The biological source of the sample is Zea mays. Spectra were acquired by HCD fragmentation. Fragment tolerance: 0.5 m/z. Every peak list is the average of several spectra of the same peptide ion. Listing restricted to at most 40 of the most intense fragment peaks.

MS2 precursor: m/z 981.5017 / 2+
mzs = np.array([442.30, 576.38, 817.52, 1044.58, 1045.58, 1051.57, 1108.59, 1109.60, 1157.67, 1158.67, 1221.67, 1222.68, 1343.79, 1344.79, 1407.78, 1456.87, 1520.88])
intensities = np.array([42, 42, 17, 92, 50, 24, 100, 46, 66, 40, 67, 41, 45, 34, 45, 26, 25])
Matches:
* GADVVISVLGSM[Oxidation]QIADQSR (90%)
Mods: oxidation on M12 | Theoretical neutral mass: 1960.9888 Da | Matched intensity: 56% | Protein match: Isoflavone reductase homolog IRL (IRL, P52580) | Position in protein: 77-95 | Organism: Zea mays | Residues the ladder does not order: G1-V5, S7-V8, S11-M12, Q13-I14, A15-R19
Annotated peaks: {"442.30": "b5", "576.38": "y5", "817.52": "y7", "1051.57": "y9", "1108.59": "y10", "1109.60": "y10 13C", "1221.67": "y11", "1222.68": "y11 13C", "1407.78": "y13", "1520.88": "y14"}